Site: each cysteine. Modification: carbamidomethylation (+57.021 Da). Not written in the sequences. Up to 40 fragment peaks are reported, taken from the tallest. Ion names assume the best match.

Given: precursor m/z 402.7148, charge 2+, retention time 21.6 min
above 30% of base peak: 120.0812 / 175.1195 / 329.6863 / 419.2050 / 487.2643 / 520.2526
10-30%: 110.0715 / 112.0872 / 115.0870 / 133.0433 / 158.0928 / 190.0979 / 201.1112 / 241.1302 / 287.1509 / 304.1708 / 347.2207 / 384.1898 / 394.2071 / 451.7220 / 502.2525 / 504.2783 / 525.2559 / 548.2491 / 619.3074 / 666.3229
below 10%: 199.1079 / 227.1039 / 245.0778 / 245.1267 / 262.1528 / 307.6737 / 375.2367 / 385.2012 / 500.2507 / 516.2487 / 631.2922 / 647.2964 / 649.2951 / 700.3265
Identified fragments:
y1+: 175.1195
a2+: 158.0928
precursor-NH3++: 394.2071
R-NH3 immonium: 112.0872
Possible sequences: {"QGTETIR": "50%", "IADLESR picked at isotope +1": "10%"}
The evidence is split between these peptides.

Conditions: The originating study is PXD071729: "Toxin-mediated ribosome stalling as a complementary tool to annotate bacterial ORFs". The sample comes from Mycobacterium tuberculosis H37Rv. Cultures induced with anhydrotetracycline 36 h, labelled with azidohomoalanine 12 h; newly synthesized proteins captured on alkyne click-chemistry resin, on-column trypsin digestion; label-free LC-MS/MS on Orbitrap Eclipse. Peptides were generated by digestion with trypsin. Acquired on Orbitrap Eclipse.